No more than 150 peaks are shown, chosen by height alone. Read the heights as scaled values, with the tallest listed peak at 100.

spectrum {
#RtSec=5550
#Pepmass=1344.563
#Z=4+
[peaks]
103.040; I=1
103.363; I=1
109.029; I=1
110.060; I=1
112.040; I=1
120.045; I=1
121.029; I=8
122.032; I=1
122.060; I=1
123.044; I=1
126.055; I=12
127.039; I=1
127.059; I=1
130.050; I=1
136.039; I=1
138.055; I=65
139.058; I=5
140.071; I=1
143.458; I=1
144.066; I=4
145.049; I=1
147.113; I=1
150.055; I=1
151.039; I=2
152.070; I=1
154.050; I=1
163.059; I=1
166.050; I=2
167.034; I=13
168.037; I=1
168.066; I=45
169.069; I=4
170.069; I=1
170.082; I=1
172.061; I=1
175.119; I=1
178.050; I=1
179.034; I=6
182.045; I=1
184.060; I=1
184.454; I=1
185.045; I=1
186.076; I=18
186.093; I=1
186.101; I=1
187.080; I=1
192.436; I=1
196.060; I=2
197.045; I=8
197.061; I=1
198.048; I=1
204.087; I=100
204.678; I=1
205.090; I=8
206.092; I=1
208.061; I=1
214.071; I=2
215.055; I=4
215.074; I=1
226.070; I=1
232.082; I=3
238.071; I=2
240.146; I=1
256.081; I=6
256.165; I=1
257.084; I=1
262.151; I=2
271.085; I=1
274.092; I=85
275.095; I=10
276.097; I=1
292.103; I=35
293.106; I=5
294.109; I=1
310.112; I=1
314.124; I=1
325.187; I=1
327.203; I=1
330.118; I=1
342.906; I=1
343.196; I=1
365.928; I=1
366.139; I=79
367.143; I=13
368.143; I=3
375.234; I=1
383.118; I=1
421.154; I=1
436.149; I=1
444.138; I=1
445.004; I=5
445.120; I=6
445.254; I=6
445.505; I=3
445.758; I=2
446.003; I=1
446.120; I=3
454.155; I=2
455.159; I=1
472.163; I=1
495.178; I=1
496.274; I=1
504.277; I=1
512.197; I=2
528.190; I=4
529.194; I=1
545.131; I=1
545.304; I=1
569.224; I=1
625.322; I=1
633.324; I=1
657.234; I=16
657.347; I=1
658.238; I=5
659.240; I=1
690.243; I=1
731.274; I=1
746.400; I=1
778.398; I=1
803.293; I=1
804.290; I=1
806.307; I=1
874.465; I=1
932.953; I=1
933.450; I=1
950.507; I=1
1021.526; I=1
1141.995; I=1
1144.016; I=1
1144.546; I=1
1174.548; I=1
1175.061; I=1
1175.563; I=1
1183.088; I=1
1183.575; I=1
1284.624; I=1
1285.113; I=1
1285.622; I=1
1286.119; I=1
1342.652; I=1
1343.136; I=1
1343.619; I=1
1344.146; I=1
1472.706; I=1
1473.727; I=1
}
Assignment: none found

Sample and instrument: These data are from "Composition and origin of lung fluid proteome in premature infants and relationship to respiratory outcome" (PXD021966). The sample originates from Homo sapiens. Sample details: material: blood plasma; clinical group: intubated premature infant with lung injury. The digestion used trypsin. For these measurements the instrument was Q Exactive and fragmentation was done by HCD.